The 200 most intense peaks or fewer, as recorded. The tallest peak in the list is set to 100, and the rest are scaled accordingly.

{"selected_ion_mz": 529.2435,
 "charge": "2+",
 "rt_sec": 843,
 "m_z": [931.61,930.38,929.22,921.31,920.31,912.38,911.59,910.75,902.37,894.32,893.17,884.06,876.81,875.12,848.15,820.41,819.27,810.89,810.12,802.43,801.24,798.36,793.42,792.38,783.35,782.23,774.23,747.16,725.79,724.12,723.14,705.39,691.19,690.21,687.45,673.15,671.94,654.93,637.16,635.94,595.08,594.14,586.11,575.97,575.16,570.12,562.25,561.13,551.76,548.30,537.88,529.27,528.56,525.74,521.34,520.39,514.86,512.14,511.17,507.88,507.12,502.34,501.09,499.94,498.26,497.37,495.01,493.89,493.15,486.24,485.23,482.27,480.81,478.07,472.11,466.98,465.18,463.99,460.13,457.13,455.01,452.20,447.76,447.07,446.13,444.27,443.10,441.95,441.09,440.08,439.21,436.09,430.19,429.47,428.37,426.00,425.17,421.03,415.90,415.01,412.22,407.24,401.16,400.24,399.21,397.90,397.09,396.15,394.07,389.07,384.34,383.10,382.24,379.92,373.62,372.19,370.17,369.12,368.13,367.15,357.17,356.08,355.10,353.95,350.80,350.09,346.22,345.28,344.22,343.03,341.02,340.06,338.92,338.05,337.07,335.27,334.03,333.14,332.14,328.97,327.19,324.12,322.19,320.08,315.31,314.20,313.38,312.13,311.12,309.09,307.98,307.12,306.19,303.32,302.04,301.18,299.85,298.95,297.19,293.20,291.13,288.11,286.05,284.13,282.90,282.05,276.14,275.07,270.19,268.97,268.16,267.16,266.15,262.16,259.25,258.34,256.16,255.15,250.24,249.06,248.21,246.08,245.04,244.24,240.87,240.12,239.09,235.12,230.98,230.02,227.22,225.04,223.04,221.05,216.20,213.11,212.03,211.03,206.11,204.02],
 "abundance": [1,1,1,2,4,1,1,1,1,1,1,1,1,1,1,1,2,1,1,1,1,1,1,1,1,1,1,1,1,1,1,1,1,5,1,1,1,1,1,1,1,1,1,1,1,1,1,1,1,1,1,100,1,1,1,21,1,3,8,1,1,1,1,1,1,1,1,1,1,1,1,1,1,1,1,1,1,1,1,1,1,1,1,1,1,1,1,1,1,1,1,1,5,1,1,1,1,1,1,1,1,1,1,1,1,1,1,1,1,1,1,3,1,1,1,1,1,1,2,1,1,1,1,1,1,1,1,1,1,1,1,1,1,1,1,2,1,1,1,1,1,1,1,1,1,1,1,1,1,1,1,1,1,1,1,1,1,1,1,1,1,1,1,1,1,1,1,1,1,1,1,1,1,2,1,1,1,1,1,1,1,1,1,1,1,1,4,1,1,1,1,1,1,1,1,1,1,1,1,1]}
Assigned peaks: 211.03: a2, 239.09: b2, 248.21: y2, 335.27: y3, 350.09: b3-H2O, 368.13: b3, 369.12: b3 isotope, 446.13: y4-H2O, 520.39: prec-H2O 2+, 594.14: b5, 595.08: b5 isotope, 690.21: y6, 691.19: y6 isotope, 723.14: b6, 801.24: y7-H2O, 802.43: y7-H2O isotope, 819.27: y7, 820.41: y7 isotope, 920.31: y8, 921.31: y8 isotope
Top candidate: HTEPEESTK
Estimated confidence: 0.99
Chemical formula: C43H68N12O19; Calculated monoisotopic mass: 1056.4724 Da; Mass error: +0.1 ppm; Matched intensity: 22%; Bond coverage: 6 of 8; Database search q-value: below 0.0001; Protein: Uncharacterized lipoprotein YdeJ (ydeJ, P96667); Position in protein: 47-55; Species: Bacillus subtilis; Precursor neutral mass: 1056.472 Da; Order not shown by the fragments: P4-E5, T8-K9

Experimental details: This sample is of Bacillus subtilis subsp. subtilis NCIB 3610 = ATCC 6051 = DSM 10 origin. The proteins underwent trypsin digestion. Fragmentation method: HCD. MS2 resolution: low (0.5 m/z tolerance).